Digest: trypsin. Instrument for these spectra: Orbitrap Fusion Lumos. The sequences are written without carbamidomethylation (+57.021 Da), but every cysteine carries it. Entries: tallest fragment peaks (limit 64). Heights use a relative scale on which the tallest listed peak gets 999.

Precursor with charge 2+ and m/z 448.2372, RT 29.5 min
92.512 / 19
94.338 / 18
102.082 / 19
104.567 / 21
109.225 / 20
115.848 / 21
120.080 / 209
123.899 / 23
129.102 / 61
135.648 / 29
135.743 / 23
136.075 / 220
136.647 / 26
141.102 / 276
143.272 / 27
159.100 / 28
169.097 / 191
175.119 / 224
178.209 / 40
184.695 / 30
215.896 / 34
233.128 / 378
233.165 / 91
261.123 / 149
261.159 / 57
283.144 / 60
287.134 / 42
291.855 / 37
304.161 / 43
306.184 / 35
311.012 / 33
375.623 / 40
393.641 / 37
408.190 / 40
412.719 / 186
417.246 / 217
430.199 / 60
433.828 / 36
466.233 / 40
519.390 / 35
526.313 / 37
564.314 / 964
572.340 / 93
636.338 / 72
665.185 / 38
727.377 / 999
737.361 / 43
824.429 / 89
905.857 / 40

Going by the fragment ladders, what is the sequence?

Neutral precursor mass: 894.460 Da, from m/z 448.2372 at charge 2+.

y ladder from the C-terminus, baseline water + proton = 19.018:
y1 175.119: +156.101 = R
y2 304.161: +129.042 = E
y3 417.246: +113.085 = L/I
y4 564.314: +147.068 = F
y5 727.377: +163.063 = Y
y6 824.429: +97.052 = P
Intact peptide (MH+) less the final y ion: 71.04 = A

The spectrum matches APYFLER, whose calculated mass is 894.460 Da. These steps cannot tell L from I.

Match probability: 99%
Fragment matches:
120.080  immonium F
136.075  immonium Y
141.102  a2+
169.097  b2+
175.119  y1+
233.128  internal-PY-CO
233.165  internal-FL-CO
261.123  internal-PY
261.159  internal-FL
287.134  y2-NH3+
304.161  y2+
408.190  internal-PYF
412.719  y6++
417.246  y3+
564.314  y4+
727.377  y5+
824.429  y6+